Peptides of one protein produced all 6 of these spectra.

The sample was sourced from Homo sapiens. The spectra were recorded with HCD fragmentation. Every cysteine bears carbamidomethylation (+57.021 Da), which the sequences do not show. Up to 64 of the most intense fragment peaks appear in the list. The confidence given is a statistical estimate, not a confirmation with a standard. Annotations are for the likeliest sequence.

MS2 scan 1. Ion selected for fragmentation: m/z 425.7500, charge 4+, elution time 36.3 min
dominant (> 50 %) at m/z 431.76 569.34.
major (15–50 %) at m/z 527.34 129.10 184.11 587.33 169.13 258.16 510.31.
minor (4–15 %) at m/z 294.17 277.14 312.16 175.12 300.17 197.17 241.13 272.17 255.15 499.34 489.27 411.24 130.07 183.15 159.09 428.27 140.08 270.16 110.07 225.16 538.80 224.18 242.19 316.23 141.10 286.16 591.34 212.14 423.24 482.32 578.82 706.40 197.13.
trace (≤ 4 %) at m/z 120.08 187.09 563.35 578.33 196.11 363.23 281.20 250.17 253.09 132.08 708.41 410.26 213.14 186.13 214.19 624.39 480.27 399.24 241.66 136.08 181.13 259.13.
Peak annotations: 431.76 is y7++, 569.34 is y5, 527.34 is b4, 587.33 is y10++, 169.13 is internal-VP-CO, 258.16 is internal-WV-CO, 510.31 is b4-NH3, 294.17 is internal-HR, 312.16 is internal-PVD, 175.12 is y1, 300.17 is internal-IW, 272.17 is y2, 255.15 is y2-NH3, 499.34 is a4, 489.27 is y8++, 411.24 is b3-NH3, 159.09 is imm W, 428.27 is b3, 110.07 is imm H, 225.16 is b2-NH3, 538.80 is y9++, 224.18 is b2-H2O, 242.19 is b2, 286.16 is internal-WV, 423.24 is y7-NH3++, 578.82 is y10-H2O++ 13C, 706.40 is b12-NH3++, 197.13 is internal-VP, 578.33 is y10-H2O++, 363.23 is y6++, 253.09 is internal-DH, 708.41 is y6-NH3, 410.26 is b3-H2O, 214.19 is a2, 624.39 is b5, 480.27 is y8-H2O++, 399.24 is internal-IWV
Best match: KIWVPVDHRPSLPR (firm, 99%)

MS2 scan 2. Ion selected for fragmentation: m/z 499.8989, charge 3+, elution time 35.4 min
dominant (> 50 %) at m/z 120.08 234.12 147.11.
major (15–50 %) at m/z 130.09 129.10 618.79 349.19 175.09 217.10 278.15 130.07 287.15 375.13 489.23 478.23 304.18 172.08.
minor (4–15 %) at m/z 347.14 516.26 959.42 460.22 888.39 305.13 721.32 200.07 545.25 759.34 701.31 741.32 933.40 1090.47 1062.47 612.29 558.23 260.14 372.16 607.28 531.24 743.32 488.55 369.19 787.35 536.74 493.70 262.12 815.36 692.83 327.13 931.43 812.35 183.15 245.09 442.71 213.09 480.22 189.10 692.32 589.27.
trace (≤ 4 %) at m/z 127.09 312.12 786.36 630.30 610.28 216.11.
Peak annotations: 120.08 is imm F, 234.12 is a2, 147.11 is y1, 130.09 is y1-NH3, 129.10 is y1-H2O, 618.79 is y10++, 349.19 is y3, 278.15 is y2, 478.23 is y4, 304.18 is internal-FR, 516.26 is internal-FRPD, 460.22 is y4-H2O, 721.32 is y6, 545.25 is y9++, 933.40 is y8, 260.14 is y2-H2O, 607.28 is y5, 369.19 is internal-RPD, 536.74 is y9-NH3++, 262.12 is b2, 692.83 is y11++ 13C, 327.13 is internal-PDN, 245.09 is b2-NH3, 213.09 is internal-PD, 692.32 is y11++, 589.27 is y5-H2O, 610.28 is y10-NH3++
Best match: NFFRPDNEEAMK (firm, 99%)

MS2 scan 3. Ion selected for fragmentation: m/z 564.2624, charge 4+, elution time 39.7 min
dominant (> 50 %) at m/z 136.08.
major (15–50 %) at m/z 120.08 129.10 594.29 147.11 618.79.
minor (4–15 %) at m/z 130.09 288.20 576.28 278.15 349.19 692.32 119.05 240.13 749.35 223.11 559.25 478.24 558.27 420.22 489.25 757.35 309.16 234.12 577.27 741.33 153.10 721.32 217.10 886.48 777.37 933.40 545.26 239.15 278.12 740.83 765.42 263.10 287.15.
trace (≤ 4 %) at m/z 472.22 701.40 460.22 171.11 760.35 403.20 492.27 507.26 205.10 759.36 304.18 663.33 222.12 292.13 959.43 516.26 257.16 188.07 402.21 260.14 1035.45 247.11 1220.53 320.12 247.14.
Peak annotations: 136.08 is imm Y, 120.08 is imm F, 129.10 is y1-H2O, 594.29 is b5, 147.11 is y1, 618.79 is y10++, 130.09 is y1-NH3, 576.28 is b5-H2O, 278.15 is y2, 349.19 is y3, 692.32 is y11++, 240.13 is b2-NH3, 749.35 is y12++, 478.24 is y4, 420.22 is b3, 489.25 is b4-H2O, 757.35 is b6, 721.32 is y6, 933.40 is y8, 545.26 is y9++, 239.15 is b2-H2O, 278.12 is internal-YN, 740.83 is y12-NH3++, 460.22 is y4-H2O, 403.20 is b3-NH3, 507.26 is b4, 304.18 is internal-FR, 292.13 is internal-QY, 516.26 is internal-FRPD, 257.16 is b2, 402.21 is b3-H2O, 260.14 is y2-H2O
Best match: KQYSSYNFFRPDNEEAMK (firm, 99%)

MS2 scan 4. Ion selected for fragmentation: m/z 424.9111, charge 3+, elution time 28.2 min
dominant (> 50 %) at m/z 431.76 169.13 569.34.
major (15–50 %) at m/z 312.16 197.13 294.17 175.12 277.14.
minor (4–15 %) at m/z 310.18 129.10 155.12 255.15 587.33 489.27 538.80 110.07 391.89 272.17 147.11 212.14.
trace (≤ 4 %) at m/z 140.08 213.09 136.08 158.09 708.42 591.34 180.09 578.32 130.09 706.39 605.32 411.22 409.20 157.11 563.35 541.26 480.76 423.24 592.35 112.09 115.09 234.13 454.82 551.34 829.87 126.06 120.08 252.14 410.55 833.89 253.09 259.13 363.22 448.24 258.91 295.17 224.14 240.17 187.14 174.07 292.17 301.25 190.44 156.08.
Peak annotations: 431.76 is y7++, 169.13 is a2, 569.34 is y5, 312.16 is internal-PVD, 197.13 is b2, 294.17 is internal-HR, 175.12 is y1, 255.15 is y2-NH3, 587.33 is y10++, 489.27 is y8++, 538.80 is y9++, 110.07 is imm H, 391.89 is y10+++, 272.17 is y2, 158.09 is y1-NH3, 708.42 is y6-NH3, 578.32 is y10-H2O++, 605.32 is internal-PVDHR, 411.22 is b4, 409.20 is internal-DHR, 157.11 is y1-H2O, 480.76 is y8-NH3++, 423.24 is y7-NH3++, 112.09 is imm R-NH3, 551.34 is y5-H2O, 253.09 is internal-DH, 363.22 is y6++
Best match: VPVDHRPSLPR (firm, 99%)

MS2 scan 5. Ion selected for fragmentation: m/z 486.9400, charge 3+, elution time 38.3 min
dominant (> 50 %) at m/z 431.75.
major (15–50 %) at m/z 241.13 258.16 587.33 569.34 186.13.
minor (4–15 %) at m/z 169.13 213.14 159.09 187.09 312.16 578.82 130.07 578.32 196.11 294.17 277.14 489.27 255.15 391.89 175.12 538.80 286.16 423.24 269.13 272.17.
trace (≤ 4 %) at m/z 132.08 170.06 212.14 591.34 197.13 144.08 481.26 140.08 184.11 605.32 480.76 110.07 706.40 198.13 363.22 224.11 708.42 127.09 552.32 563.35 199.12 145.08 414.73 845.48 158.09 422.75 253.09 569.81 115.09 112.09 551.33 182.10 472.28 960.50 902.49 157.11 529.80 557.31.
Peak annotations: 431.75 is y7++, 258.16 is a2, 587.33 is y10++, 569.34 is y5, 169.13 is internal-VP-CO, 159.09 is imm W, 312.16 is internal-PVD, 578.82 is y10-H2O++ 13C, 578.32 is y10-H2O++, 294.17 is internal-HR, 489.27 is y8++, 255.15 is y2-NH3, 391.89 is y10+++, 175.12 is y1, 538.80 is y9++, 286.16 is b2, 423.24 is y7-NH3++, 272.17 is y2, 197.13 is internal-VP, 481.26 is p-NH3+++, 605.32 is internal-PVDHR, 480.76 is y8-NH3++, 110.07 is imm H, 363.22 is y6++, 708.42 is y6-NH3, 552.32 is y5-NH3, 845.48 is y7-NH3, 158.09 is y1-NH3, 422.75 is y7-H2O++, 253.09 is internal-DH, 112.09 is imm R-NH3, 551.33 is y5-H2O, 960.50 is y8-NH3, 157.11 is y1-H2O, 529.80 is y9-H2O++
Best match: WVPVDHRPSLPR (firm, 99%)

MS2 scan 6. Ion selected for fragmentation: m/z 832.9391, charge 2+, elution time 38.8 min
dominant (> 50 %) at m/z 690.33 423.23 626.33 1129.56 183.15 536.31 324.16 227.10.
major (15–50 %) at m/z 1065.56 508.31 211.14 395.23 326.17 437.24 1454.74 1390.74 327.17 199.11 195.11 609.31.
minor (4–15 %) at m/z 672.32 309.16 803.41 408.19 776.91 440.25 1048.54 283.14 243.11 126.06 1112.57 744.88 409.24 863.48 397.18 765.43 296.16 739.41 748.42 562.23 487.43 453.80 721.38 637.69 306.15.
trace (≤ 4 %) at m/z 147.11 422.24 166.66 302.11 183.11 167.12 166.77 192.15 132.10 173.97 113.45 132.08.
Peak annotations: 690.33 is y6, 423.23 is internal-PPEV, 626.33 is y6-CH4SO, 1129.56 is y10, 183.15 is a2, 536.31 is b5, 324.16 is internal-PPE, 508.31 is a5, 211.14 is b2, 326.17 is internal-PEV, 437.24 is b4, 1454.74 is y13, 1390.74 is y13-CH4SO, 327.17 is internal-PTQ, 309.16 is internal-PTQ-H2O, 803.41 is y7, 408.19 is y3, 440.25 is internal-PTQL, 283.14 is internal-PGQ, 409.24 is a4, 397.18 is internal-PGQN, 306.15 is internal-PPE-H2O, 147.11 is y1
Best match: LPPEVPTQLPGQNM(ox)K (firm, 99%)

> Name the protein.
6-phosphofructo-2-kinase/fructose-2,6-bisphosphatase 3 (PFKFB3, Q16875).

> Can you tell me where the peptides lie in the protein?
KIWVPVDHRPSLPR (12-25), WVPVDHRPSLPR (14-25), VPVDHRPSLPR (15-25), KQYSSYNFFRPDNEEAMK (80-97), NFFRPDNEEAMK (86-97), LPPEVPTQLPGQNMK (494-508).

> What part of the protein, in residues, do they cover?
The peptides cover 47 of the 520 residues, i.e. 9%.